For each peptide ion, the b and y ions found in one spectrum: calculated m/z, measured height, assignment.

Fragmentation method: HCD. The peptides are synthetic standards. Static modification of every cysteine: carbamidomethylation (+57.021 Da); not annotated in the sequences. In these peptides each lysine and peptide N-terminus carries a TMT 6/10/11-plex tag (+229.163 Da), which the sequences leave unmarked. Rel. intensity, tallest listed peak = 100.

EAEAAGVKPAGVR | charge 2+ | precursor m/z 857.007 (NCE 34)
175.119 85 y1
274.187 11 y2
359.213 92 b1
430.250 49 b2
478.316 7 y7++
499.299 73 y5
559.292 100 b3
577.864 38 y10++
607.861 31 b8++
630.330 58 b4
642.385 9 y11++
677.904 66 y12++
691.906 10 b10++
701.367 53 b5
720.417 13 b11++
758.388 28 b6
769.951 37 b12++
955.625 10 y7
1012.646 45 y8
1083.684 38 y9
1154.721 60 y10
1214.714 30 b8
1283.763 28 y11
1354.800 37 y12
1538.894 13 b12

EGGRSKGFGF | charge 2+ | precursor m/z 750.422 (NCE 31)
223.108 2 y2
359.213 22 b1
416.234 3 b2
473.256 2 b3
514.298 2 y7++
537.327 19 b6++
542.809 2 y8++
565.838 11 b7++
571.319 100 y9++
629.357 11 b4
639.372 22 b8++
667.883 35 b9++
716.389 5 b5
784.456 7 y5
871.488 12 y6
1141.632 8 y9

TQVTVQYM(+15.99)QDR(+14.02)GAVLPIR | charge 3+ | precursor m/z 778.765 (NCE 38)
175.119 100 y1
288.203 2 y2
331.218 23 b1
385.256 29 y3
448.295 55 y8++
459.276 36 b2
498.340 14 y4
558.345 32 b3
569.838 11 y10++
597.408 6 y5
659.393 40 b4
668.445 7 y6
725.467 36 y7
833.925 3 b12++
838.451 8 y14++
869.443 4 b13++
886.520 36 b6
895.584 4 y8
918.977 3 b14++
975.519 5 b15++
1049.583 24 b7
1080.588 6 b17++

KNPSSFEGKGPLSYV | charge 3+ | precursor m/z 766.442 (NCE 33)
118.086 8 y1
281.150 21 y2
294.218 26 b1++
351.239 82 b2++
368.182 8 y3
399.766 16 b3++
443.282 74 b4++
486.798 74 b5++
560.332 58 b6++
578.318 11 y5
587.428 29 b1
624.853 100 b7++
653.364 18 b8++
701.471 34 b2
831.993 55 b9++
860.503 32 b10++
965.572 21 b12++
992.598 8 y7
1009.088 24 b13++
1049.619 45 y8
1178.662 18 y9
1248.699 11 b7
1325.730 13 y10
1412.762 11 y11
1596.847 8 y13

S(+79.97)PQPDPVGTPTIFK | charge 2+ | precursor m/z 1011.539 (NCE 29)
376.276 40 y1
397.169 94 b1
523.344 25 y2
594.863 2 y9++
622.280 50 b3
636.428 6 y3
700.903 13 y11++
813.459 9 y13++
834.360 80 b5
834.529 45 y5
935.576 7 y6
992.598 31 y7
1030.481 12 b7
1087.502 4 b8
1188.719 100 y9
1303.746 3 y10
1400.799 31 y11
1625.910 26 y13

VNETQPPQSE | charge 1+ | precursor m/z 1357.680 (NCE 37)
329.239 31 b1
363.151 4 y3
443.282 28 b2
460.204 35 y4
557.257 100 y5
572.324 64 b3
673.372 69 b4
801.430 76 b5
898.483 8 b6

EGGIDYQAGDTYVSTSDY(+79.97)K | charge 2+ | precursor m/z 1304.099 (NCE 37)
359.213 24 b1
376.276 36 y1
416.234 11 b2
473.256 28 b3
586.340 22 b4
619.305 48 y2
701.367 100 b5
734.332 12 y3
821.364 19 y4
864.430 23 b6
922.412 8 y5
992.489 36 b7
1009.444 23 y6
1063.526 17 b8
1108.512 7 y7
1120.547 7 b9
1235.574 24 b10
1336.622 11 b11
1372.624 6 y9
1499.685 7 b12
1598.754 7 b13

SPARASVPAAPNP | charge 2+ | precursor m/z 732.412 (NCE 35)
116.071 18 y1
230.114 16 y2
317.202 20 b1
327.166 71 y3
398.203 10 y4
400.235 3 b6++
449.769 10 b7++
498.295 11 b8++
533.814 37 b9++
566.293 11 y6
569.333 100 b10++
617.859 28 b11++
641.393 3 b4
674.880 98 b12++
799.462 3 b6
898.531 21 b7
1066.621 21 b9
1137.658 79 b10
1147.622 14 y12
1348.753 8 b12

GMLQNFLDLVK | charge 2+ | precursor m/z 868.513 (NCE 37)
287.192 26 b1
376.276 100 y1
418.232 66 b2
475.344 35 y2
531.316 48 b3
588.428 84 y3
659.375 44 b4
703.455 31 y4
773.418 45 b5
816.539 21 y5
920.486 32 b6
963.608 16 y6
1033.570 17 b7
1077.651 19 y7
1148.597 71 b8
1205.709 9 y8
1261.681 20 b9
1318.793 6 y9
1360.750 15 b10
1449.834 2 y10

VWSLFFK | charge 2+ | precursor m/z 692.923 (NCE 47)
329.239 100 b1
376.276 46 y1
515.318 36 b2
523.344 32 y2
602.350 51 b3
670.413 19 y3
715.434 15 b4
783.497 6 y4
862.502 6 b5
870.529 7 y5
1056.608 3 y6